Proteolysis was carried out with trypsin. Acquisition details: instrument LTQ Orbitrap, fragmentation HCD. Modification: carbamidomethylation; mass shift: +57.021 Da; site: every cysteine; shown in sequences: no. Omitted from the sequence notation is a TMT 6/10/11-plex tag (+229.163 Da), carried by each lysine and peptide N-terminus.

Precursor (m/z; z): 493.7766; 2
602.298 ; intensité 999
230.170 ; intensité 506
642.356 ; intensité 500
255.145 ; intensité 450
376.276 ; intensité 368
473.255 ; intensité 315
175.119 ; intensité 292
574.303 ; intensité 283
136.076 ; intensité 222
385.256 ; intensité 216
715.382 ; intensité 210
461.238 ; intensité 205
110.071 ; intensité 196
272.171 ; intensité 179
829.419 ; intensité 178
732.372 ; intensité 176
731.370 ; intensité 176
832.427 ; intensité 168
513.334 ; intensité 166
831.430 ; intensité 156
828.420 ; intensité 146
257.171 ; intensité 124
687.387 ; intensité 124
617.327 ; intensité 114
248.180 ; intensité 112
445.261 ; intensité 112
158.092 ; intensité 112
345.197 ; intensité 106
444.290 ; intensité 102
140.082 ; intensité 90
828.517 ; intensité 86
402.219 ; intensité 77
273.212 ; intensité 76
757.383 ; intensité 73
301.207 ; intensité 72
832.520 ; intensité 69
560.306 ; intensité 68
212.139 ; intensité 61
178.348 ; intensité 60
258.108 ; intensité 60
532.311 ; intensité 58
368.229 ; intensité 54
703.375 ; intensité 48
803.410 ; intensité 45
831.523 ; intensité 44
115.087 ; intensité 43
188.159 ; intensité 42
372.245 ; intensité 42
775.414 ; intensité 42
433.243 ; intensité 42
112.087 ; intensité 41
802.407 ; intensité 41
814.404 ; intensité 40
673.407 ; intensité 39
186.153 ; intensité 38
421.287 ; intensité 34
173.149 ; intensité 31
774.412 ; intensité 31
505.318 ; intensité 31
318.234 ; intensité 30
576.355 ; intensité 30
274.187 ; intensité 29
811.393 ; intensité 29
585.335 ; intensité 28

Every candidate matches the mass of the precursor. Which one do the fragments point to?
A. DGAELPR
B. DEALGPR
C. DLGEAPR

Choice A, DGAELPR. Matched b and y ions stand at 10 for A, 5 for B and 5 for C.

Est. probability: 0.99
Peak annotations:
175.119 → y1
272.171 → y2
385.256 → y3
585.335 → y5
642.356 → y6
345.197 → b1
402.219 → b2
473.255 → b3
602.298 → b4
715.382 → b5
158.092 → y1-NH3
255.145 → y2-NH3
368.229 → y3-NH3
445.261 → a3
574.303 → a4
687.387 → a5
258.108 → int(GAE)
112.087 → imm(R-NH3)
230.170 → cleaved tag